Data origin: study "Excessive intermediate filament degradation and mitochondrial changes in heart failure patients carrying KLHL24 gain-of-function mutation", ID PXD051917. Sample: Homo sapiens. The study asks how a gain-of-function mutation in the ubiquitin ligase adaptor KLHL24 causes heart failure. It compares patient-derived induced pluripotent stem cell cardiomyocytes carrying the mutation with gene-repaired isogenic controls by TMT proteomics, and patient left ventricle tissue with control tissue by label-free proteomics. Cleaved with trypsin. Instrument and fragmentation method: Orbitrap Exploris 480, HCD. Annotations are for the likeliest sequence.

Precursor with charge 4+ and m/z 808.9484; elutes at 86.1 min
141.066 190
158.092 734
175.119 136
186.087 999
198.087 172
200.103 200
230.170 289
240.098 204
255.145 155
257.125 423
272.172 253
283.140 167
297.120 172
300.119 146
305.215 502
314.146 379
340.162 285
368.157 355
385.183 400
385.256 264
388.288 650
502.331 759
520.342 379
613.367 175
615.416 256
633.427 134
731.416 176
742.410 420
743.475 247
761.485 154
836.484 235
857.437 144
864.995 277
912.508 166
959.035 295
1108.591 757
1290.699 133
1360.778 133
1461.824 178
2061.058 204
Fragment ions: y1 = 175.119; y2 = 272.172; y3 = 385.256; y5 = 613.367; y6 = 742.410; y7 = 857.437; y9 = 1360.778; y10 = 1461.824; y10 2+ = 731.416; y12 2+ = 836.484; y13 2+ = 864.995; y15 2+ = 959.035; y18 2+ = 1108.591; y20 3+ = 912.508; b2 = 186.087; b3 = 257.125; b4 = 314.146; b5 = 385.183; y2-NH3 = 255.145; b3-NH3 = 240.098; b4-NH3 = 297.120; b5-NH3 = 368.157; a2 = 158.092; int(AAG) = 200.103; int(PSD) = 300.119; int(SK[TMTpro]-H2O) = 502.331; int(SK[TMTpro]) = 520.342; int(ISK[TMTpro]-H2O) = 615.416; int(ISK[TMTpro]) = 633.427; tag ion = 305.215
Candidates, best first:
1) NAAGAISK[TMTpro]PSDSTGPITAK[TMTpro]DEVELPR (confidence 0.99)
Mods: a TMTpro tag on K8 and a TMTpro tag on K19
Elemental formula: C127[13C]14H236N34[15N]4O47
Calculated monoisotopic mass: 3231.7596 Da
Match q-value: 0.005
Order not shown by the fragments: N1-A2, S7-K8, P9-D11, S12-T13, P15-I16, A18-K19, V22-E23